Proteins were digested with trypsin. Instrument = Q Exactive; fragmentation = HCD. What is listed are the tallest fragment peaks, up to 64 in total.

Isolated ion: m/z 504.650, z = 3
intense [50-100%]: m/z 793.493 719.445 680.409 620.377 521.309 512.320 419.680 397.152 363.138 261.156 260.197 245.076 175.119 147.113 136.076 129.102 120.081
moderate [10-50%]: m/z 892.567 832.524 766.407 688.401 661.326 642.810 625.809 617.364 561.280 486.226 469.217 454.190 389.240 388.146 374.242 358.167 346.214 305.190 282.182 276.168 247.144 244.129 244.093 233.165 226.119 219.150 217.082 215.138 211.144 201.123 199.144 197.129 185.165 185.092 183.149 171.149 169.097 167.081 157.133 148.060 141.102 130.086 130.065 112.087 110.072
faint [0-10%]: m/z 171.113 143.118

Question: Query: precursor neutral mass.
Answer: It is 1510.928 Da, since (m/z − 1.00728) × 3 gives that value.

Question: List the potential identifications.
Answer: KQVGVPALVVFLNK, confident

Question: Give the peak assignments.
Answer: 147.113 y1, 261.156 y2, 374.242 y3, 521.309 y4, 620.377 y5, 719.445 y6, 832.524 y7, 512.320 b5, 305.190 b6 2+, 680.409 b7, 793.493 b8, 892.567 b9, 129.102 y1-H2O, 130.086 y1-NH3, 244.129 y2-NH3, 120.081 b2-H2O 2+, 141.102 int. PA-CO, 169.097 int. PA, 171.149 int. VV-CO, 197.129 int. VP, 199.144 int. VV, 219.150 int. VF-CO, 247.144 int. VF, 282.182 int. PAL, 346.214 int. VVF

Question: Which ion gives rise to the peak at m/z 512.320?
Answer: The peak at m/z 512.320 is the ion b5, which here means the first 5 residues (KQVGV), charge 1+.

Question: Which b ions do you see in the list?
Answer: b5, b6, b7, b8 and b9.

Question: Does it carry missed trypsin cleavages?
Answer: 1 (after K1).

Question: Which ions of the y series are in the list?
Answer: y1, y2, y3, y4, y5, y6 and y7.